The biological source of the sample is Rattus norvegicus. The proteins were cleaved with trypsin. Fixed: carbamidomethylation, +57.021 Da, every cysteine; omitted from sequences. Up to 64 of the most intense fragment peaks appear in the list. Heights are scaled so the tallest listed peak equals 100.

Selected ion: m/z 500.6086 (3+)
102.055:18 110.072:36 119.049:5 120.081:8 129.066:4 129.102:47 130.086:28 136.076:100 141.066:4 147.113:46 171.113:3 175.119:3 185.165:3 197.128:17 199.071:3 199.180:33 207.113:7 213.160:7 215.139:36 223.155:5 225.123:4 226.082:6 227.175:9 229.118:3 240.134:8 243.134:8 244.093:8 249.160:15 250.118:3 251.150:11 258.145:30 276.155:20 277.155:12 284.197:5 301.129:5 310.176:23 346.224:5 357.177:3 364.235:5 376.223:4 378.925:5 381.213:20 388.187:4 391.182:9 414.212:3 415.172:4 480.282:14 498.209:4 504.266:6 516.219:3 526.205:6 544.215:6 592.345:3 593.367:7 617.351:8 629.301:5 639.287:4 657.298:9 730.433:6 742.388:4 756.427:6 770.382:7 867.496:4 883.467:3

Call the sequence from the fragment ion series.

With a charge of 3+, the precursor at m/z 500.6086 amounts to 1498.804 Da as a neutral molecule.

From a start of water plus a proton (19.018), the y ions read from the C-terminal end:
y1 147.113: +128.095 = K
y2 276.155: +129.042 = E
y3 391.182: +115.027 = D
y4 504.266: +113.084 = L/I
y5 617.351: +113.085 = L/I
y6 730.433: +113.082 = L/I
y7 867.496: +137.063 = H
Going from the last y ion to the whole peptide (MH+): 632.32 = a gap of unknown composition

b ions in order from the N-terminus, measured from a proton (1.007):
b2 227.175: +226.168 = tentatively L/I + L/I
b? 770.382: +543.207 = a gap of unknown composition
b? 883.467: +113.085 = L/I

Given the precursor mass, the b ion at 227.175 and the y ion at 867.496 break bonds that are 406.15 apart: a gap of unknown composition

Together the steps give [226.168][406.15]HLLLDEK, with each open stretch written as its mass. L stands for leucine or isoleucine, which have the same mass.

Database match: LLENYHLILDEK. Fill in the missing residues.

Gap 226.168 -> LL (226.168)
Gap 406.15 -> ENY (406.149)
The whole peptide comes to 1498.803 Da, against 1498.804 measured.

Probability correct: 0.99
Identified fragments: [(136.076, "imm Y"), (129.102, "y(1)-H2O"), (147.113, "y(1)"), (215.139, "int LE-CO"), (110.072, "imm H"), (199.180, "a(2)"), (258.145, "y(2)-H2O"), (130.086, "y(1)-NH3"), (276.155, "y(2)"), (102.055, "imm E"), (251.150, "int HL"), (227.175, "b(2)"), (391.182, "y(3)"), (243.134, "int LE"), (617.351, "y(5)"), (244.093, "int EN"), (770.382, "b(6)"), (504.266, "y(4)"), (544.215, "int ENYH"), (730.433, "y(6)"), (226.082, "int EN-H2O"), (301.129, "int YH"), (223.155, "int HL-CO"), (364.235, "int HLI"), (867.496, "y(7)"), (225.123, "int LE-H2O"), (415.172, "int NYH"), (742.388, "a(6)"), (414.212, "int YHL"), (357.177, "int LEN"), (883.467, "b(7)"), (229.118, "int LD")]